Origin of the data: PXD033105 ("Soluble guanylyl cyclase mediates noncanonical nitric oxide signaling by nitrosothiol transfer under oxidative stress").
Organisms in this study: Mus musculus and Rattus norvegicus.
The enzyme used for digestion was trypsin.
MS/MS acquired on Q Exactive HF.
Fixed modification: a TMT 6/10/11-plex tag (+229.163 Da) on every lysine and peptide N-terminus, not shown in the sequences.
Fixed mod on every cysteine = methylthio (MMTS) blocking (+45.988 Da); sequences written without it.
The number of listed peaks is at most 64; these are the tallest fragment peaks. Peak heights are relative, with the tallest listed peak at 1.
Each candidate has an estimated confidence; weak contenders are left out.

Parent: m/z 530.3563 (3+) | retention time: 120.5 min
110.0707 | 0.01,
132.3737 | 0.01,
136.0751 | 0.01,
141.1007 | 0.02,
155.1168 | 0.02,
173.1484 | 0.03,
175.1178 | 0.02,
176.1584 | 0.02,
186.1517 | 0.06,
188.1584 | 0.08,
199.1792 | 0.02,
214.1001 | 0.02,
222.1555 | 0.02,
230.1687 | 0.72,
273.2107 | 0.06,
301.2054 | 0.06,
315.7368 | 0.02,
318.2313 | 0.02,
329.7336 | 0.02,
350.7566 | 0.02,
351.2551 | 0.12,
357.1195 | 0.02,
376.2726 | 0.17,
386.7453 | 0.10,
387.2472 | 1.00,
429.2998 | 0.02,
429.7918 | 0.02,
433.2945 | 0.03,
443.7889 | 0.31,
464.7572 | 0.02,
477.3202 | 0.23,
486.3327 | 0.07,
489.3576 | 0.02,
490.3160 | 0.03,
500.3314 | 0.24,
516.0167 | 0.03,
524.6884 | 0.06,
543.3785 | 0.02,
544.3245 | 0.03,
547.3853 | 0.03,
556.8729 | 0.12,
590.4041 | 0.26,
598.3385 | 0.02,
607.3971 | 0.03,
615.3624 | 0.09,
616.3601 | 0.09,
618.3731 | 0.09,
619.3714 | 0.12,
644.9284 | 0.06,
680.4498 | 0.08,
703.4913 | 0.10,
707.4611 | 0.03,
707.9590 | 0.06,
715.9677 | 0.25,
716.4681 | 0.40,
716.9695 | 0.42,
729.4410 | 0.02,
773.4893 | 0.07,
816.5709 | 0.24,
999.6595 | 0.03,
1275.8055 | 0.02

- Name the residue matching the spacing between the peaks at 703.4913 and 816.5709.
  The spacing comes out at 113.0796. That corresponds to leucine or isoleucine (L/I), residue mass 113.0841.

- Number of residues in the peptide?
  8 residues.

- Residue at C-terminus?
  Lysine [K].

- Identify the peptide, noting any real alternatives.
  AKDLIITK (almost certain, 99%)

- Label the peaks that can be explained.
  intact tag at 230.1687; a1 at 273.2107; b1 at 301.2054; b2++ at 329.7336; y1 at 376.2726; b3++ at 387.2472; b4++ at 443.7889; y2 at 477.3202; b5++ at 500.3314; b6++ at 556.8729; y3 at 590.4041; b7++ at 607.3971; y7++ at 644.9284; y4 at 703.4913; b3 at 773.4893; y5 at 816.5709; b5 at 999.6595

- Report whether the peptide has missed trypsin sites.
  1 in total, after K2.

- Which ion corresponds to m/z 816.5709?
  m/z 816.5709 is labelled y5, which refers to the last 5 residues (LIITK), charge 1+.

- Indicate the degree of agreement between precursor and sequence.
  Referenced to the computed m/z of 530.3583, the error is -3.9 ppm.

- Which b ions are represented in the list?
  b1, b2, b3, b4, b5, b6 and b7.